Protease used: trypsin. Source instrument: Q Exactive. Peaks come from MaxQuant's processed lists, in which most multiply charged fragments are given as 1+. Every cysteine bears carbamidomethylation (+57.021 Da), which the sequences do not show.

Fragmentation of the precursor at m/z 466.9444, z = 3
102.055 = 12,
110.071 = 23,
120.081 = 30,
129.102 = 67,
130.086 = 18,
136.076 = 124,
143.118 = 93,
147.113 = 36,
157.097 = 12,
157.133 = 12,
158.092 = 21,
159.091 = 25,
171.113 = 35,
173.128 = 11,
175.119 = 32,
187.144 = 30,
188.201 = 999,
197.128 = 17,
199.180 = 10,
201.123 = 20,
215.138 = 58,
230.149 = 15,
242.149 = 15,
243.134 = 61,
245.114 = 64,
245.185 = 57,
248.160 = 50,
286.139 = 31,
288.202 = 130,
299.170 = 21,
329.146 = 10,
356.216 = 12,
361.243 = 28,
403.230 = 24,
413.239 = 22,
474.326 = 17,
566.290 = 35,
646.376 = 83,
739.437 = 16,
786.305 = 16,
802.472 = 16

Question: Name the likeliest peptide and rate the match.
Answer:
1. AVLELAGVGDILTK (prob. 99%)

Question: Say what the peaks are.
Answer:
E immonium: 102.055
y1-H2O: 129.102
y1-NH3: 130.086
a2: 143.118
y1: 147.113
b2: 171.113
y2-H2O: 230.149
y2: 248.160
y3: 361.243
b4: 413.239
y4: 474.326
y6: 646.376
y8: 802.472

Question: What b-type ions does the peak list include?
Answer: b2 and b4.

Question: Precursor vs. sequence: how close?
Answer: -1.1 ppm, based on a calculated m/z of 466.9449.